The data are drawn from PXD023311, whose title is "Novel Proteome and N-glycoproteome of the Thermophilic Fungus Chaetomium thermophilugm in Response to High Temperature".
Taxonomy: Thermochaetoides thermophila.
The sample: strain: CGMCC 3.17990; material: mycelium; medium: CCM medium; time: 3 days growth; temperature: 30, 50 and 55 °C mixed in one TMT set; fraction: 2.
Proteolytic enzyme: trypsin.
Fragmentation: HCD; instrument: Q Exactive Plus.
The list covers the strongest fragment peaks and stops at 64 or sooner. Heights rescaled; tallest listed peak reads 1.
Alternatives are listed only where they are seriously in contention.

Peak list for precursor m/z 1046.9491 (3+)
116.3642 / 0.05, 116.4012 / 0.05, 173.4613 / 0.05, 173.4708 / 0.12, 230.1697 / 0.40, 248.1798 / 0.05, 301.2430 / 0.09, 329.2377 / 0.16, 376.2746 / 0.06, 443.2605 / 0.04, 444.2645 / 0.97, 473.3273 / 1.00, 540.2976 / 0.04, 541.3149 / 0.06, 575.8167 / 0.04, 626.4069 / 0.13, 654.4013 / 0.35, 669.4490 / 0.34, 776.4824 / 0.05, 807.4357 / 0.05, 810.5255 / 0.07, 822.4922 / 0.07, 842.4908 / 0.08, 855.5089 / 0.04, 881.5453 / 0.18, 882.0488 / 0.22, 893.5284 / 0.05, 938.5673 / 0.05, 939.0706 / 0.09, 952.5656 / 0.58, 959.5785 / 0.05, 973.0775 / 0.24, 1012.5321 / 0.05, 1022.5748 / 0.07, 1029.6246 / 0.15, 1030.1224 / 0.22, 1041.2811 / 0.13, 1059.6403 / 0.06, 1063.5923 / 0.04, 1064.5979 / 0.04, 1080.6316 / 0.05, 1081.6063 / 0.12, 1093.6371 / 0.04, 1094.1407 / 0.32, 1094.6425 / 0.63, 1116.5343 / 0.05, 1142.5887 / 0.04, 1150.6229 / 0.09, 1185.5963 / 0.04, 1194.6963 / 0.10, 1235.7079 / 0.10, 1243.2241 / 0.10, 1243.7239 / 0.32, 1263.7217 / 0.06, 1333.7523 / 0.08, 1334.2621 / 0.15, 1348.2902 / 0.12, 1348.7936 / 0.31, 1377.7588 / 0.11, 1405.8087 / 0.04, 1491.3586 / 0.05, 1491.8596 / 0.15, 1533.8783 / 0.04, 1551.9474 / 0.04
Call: [TMT6plex]-VDPLPAAEGALNPIK[TMT6plex]LEPGEPVPK[TMT6plex] - confident, 99%
Modified residues: a TMT 6/10/11-plex tag on the N-terminus, a TMT 6/10/11-plex tag on K15 and a TMT 6/10/11-plex tag on K24
Chemical formula: C136[13C]12H243N30[15N]3O40
Theoretical neutral mass: 3137.8309 Da
Precursor mass error: -1.7 ppm
Explained intensity: 85%
Cleavages seen: 18 of 23
Protein's organism: Chaetomium thermophilum
Observed mass: 3137.825 Da
Stretches of unproven order: P5-A6, G9-A10, P13-I14, G19-E20, P21-V22
Interpreted peaks:
- 376.2746: y1
- 473.3273: y2
- 669.4490: y4
- 855.5089: y6
- 952.5656: y7
- 1081.6063: y8
- 1194.6963: y9
- 1551.9474: y10
- 776.4824: y10(2+)
- 881.5453: y12(2+)
- 938.5673: y13(2+)
- 1243.2241: y20(2+)
- 1348.2902: y22(2+)
- 1405.8087: y23(2+)
- 329.2377: b1
- 444.2645: b2
- 541.3149: b3
- 654.4013: b4
- 822.4922: b6
- 893.5284: b7
- 1022.5748: b8
- 1150.6229: b10
- 1263.7217: b11
- 1377.7588: b12
- 973.0775: b15(2+)
- 1029.6246: b16(2+)
- 1094.1407: b17(2+)
- 1235.7079: b20(2+)
- 1333.7523: b22(2+)
- 1063.5923: y8-18
- 301.2430: a1
- 626.4069: a4
- 1041.2811: prec-17(3+)
- 810.5255: int(PIK[TMT6plex]LE)
- 230.1697: whole tag
- 882.0488: y12(2+) 13C
- 939.0706: y13(2+) 13C
- 1030.1224: b16(2+) 13C
- 1064.5979: y8-18 13C
- 1094.6425: b17(2+) 13C
- 1334.2621: b22(2+) 13C
- 1348.7936: y22(2+) 13C